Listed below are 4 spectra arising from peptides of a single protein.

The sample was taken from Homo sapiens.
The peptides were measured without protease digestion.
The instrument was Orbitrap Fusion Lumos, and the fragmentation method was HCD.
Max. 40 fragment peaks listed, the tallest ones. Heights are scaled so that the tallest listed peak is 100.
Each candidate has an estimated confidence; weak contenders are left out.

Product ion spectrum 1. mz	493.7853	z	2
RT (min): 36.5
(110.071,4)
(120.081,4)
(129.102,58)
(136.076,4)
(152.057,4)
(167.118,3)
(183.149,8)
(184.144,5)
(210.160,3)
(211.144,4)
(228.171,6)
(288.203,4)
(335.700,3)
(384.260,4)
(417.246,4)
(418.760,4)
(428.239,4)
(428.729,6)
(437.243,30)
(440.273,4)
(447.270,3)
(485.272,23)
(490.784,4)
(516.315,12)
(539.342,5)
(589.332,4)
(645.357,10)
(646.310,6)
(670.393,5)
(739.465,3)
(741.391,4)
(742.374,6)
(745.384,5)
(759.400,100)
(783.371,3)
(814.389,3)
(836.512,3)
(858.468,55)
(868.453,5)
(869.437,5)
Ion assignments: 288.203 = y2; 417.246 = y3; 516.315 = y4; 645.357 = y5; 759.400 = y6; 858.468 = y7; 228.171 = b2; 428.239 = b7^2; 741.391 = y6-18; 742.374 = y6-17; 210.160 = b2-18; 211.144 = b2-17; 485.272 = parent-17^2
Proposed sequence: KVNEVERL
Est. probability: 99%
Also possible: -

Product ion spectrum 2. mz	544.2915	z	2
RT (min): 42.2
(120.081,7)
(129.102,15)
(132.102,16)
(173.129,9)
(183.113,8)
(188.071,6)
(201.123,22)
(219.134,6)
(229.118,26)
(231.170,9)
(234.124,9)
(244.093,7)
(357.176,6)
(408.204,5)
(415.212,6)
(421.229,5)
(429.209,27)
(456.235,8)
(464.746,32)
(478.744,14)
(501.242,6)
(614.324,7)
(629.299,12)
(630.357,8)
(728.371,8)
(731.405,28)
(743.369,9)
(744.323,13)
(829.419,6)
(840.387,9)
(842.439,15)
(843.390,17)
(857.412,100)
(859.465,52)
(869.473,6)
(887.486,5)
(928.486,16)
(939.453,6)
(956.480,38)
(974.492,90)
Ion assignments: 132.102 = y1; 231.170 = y2; 630.357 = y5; 731.405 = y6; 859.465 = y7; 974.492 = y8; 229.118 = b2; 357.176 = b3; 614.324 = b5; 743.369 = b6; 857.412 = b7; 429.209 = b7^2; 956.480 = b8; 478.744 = b8^2; 842.439 = y7-17; 421.229 = y7-18^2; 840.387 = b7-17; 939.453 = b8-17; 201.123 = a2; 829.419 = a7; 928.486 = a8; 244.093 = int DQ; 501.242 = int DQTR
Proposed sequence: IDQTRENVL
Est. probability: 99%
Also possible: -

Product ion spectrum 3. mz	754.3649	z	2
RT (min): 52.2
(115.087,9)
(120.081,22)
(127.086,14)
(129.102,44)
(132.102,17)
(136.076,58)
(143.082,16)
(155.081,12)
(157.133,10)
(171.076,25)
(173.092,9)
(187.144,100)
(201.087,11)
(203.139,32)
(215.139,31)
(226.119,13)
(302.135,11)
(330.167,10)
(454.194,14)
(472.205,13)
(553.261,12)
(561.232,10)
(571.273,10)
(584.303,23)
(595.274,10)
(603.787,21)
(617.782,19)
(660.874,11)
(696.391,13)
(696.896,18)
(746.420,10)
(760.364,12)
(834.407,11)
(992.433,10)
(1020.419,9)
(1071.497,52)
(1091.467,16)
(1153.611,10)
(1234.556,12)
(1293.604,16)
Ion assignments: 132.102 = y1; 203.139 = y2; 834.407 = y8; 1293.604 = y12; 215.139 = b2; 330.167 = b3; 1071.497 = b10; 1234.556 = b11; 617.782 = b11^2; 187.144 = a2; 115.087 = int AA-28; 143.082 = int AA; 561.232 = int PEGNY; 136.076 = Imm-Y
Proposed sequence: TLDDTKPEGNYAAI
Est. probability: 99%
Also possible: -

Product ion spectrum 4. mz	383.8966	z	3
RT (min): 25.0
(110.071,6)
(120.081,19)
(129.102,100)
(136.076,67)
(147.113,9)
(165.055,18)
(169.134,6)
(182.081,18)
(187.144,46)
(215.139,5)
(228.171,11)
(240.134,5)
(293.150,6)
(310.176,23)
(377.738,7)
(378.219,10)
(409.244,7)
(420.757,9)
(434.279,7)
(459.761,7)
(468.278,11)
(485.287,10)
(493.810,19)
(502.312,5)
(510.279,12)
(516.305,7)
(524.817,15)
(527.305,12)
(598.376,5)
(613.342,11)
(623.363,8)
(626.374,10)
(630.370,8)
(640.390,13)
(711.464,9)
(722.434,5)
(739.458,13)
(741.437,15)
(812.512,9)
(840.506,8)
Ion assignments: 182.081 = y1; 310.176 = y2; 409.244 = y3; 468.278 = y7^2; 524.817 = y8^2; 215.139 = b2; 485.287 = b4; 613.342 = b5; 741.437 = b6; 840.506 = b7; 420.757 = b7^2; 293.150 = y2-17; 459.761 = y7-17^2; 516.305 = y8-17^2; 187.144 = a2; 812.512 = a7; 378.219 = parent-17^3; 228.171 = int KV; 527.305 = int RNQK; 136.076 = Imm-Y
Proposed sequence: TLRNQKVKY
Est. probability: 99%
Also possible: -

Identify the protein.
Amine oxidase [flavin-containing] B (MAOB, P27338).

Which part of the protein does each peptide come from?
TLRNQKVKY (45-53), KVNEVERL (81-88), IDQTRENVL (238-246), TLDDTKPEGNYAAI (327-340).

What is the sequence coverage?
Together they cover 40 out of 520 residues (8%).